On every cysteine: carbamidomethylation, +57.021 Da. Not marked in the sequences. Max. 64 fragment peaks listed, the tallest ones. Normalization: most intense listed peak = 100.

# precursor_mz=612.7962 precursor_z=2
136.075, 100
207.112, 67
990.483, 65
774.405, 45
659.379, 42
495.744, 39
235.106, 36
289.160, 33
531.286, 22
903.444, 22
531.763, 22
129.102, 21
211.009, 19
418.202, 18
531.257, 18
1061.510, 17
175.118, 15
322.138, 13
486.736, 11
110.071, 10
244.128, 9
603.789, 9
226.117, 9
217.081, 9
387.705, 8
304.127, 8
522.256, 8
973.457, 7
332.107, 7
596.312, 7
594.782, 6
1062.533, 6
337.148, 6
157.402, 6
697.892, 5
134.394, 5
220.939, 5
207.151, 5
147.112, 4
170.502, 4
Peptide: YASEDKLENR
How sure: high
Theoretical neutral mass: 1223.5782 Da; Precursor error: -0.3 ppm; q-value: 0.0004; Protein: Betaine--homocysteine S-methyltransferase 1-like (LOC116294619, A0A6P8HSE7); Protein positions: 71-80; Measured neutral mass: 1223.578 Da
Annotated peaks: 136.075: immonium Y, 175.118: y1, 207.112: a2, 217.081: int SE, 235.106: b2, 244.128: int DK, 289.160: y2, 304.127: b3-H2O, 322.138: b3, 332.107: int SED, 387.705: y6^2, 418.202: y3, 486.736: y8-H2O^2, 495.744: y8^2, 522.256: y9-H2O^2, 531.257: y9^2, 531.286: y4, 531.763: y9^2 iso1, 603.789: prec-H2O^2, 659.379: y5, 774.405: y6, 903.444: y7, 973.457: y8-NH3, 990.483: y8, 1061.510: y9

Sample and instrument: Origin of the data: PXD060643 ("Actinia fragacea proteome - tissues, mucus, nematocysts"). The material is from Actinia fragacea. Protease for the digest: trypsin. The mass spectrometer was Q Exactive HF.